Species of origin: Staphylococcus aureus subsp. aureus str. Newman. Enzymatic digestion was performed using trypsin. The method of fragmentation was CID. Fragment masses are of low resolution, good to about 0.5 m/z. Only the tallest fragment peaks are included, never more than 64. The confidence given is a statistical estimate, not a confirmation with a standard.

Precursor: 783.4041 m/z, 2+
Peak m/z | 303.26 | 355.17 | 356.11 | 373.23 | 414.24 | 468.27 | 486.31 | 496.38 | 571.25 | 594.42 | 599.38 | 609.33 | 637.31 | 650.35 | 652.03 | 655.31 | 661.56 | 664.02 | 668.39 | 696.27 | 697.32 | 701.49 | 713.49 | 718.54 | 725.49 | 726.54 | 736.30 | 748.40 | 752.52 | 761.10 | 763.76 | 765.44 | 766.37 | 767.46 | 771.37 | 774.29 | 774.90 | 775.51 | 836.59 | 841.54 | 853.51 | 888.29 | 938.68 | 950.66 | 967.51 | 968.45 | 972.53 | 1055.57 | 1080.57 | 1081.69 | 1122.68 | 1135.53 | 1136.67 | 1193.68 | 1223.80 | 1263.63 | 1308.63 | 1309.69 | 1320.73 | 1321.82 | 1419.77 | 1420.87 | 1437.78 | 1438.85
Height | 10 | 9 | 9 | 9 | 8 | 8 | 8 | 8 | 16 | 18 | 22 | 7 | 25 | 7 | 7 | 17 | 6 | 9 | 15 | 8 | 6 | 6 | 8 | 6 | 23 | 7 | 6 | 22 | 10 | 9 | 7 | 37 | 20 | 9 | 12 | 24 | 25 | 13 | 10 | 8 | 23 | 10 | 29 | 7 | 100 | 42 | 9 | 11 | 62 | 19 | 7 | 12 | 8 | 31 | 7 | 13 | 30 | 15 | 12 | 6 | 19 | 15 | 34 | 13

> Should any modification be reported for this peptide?
Nope.

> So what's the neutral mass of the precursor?
Mass (neutral) 1564.794 Da, computed as (m/z − 1.00728) × 2.

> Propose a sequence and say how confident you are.
KEDIINQMYQGVK - 99%

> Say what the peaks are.
303.26 (y3) | 594.42 (y5) | 725.49 (y6) | 853.51 (y7) | 967.51 (y8) | 1080.57 (y9) | 1193.68 (y10) | 1308.63 (y11) | 1437.78 (y12) | 373.23 (b3) | 486.31 (b4) | 599.38 (b5) | 713.49 (b6) | 841.54 (b7) | 972.53 (b8) | 1135.53 (b9) | 1263.63 (b10) | 1320.73 (b11) | 1419.77 (b12) | 414.24 (y4-NH3) | 355.17 (b3-H2O) | 356.11 (b3-NH3) | 468.27 (b4-H2O) | 696.27 (b6-NH3) | 774.29 (p-H2O 2+) | 726.54 (y6 M+1) | 968.45 (y8 M+1) | 1081.69 (y9 M+1) | 1136.67 (b9 M+1) | 1309.69 (y11 M+1) | 1321.82 (b11 M+1) | 1420.87 (b12 M+1) | 1438.85 (y12 M+1)

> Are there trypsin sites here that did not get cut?
The number of missed sites is 1: after K1.

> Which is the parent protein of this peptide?
Dihydrolipoyl dehydrogenase (lpdA, A0A0H3K8R2), residues 88 to 100.

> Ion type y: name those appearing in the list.
y3, y5, y6, y7, y8, y9, y10, y11 and y12.